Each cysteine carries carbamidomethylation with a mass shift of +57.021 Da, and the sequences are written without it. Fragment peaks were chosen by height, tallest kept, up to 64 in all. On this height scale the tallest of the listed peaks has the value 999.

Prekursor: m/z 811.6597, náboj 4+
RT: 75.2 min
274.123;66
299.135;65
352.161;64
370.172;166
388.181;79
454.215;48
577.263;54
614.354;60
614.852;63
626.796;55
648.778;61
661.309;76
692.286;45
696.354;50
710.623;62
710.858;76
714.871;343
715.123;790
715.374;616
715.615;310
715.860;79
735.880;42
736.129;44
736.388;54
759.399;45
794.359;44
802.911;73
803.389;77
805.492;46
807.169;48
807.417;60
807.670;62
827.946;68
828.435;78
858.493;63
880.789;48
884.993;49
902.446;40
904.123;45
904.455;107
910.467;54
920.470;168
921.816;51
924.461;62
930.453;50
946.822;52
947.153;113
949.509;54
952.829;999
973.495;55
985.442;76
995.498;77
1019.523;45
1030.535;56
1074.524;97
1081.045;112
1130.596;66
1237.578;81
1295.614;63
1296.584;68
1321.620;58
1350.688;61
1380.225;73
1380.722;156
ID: ATGGTPPDSSLVTYELHSRPEQDKFLQAAK [90%]
PTMs: none | Calculated mass: 3242.6208 Da | Matched intensity: 31% | Backbone bonds with an ion: 8 of 29 | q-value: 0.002 | Organism: Cricetulus griseus | Precursor neutral mass: 3242.610 Da
Fragment matches: 952.83 [y25+++] | 920.47 [y24+++] | 370.17 [b5-H2O] | 1380.72 [y24++ 13C] | 1081.05 [y18++] | 388.18 [b5] | 1380.23 [y24++] | 827.95 [y14++] | 1130.60 [y19++] | 807.67 [prec-NH3++++ 13C] | 807.42 [prec-NH3++++] | 1030.54 [y17++] | 807.17 [prec-H2O++++] | 805.49 [y7] | 759.40 [y13++]

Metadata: In terms of species, the sample is from Cricetulus griseus. Sample conditions: strain: CHO-K1 (monoclonal antibody producing); material: cells; medium: SFM-II; treatment: 37 °C (no shift). For digestion, trypsin was used. Peptides were fragmented with HCD and the spectra were recorded on Orbitrap Eclipse.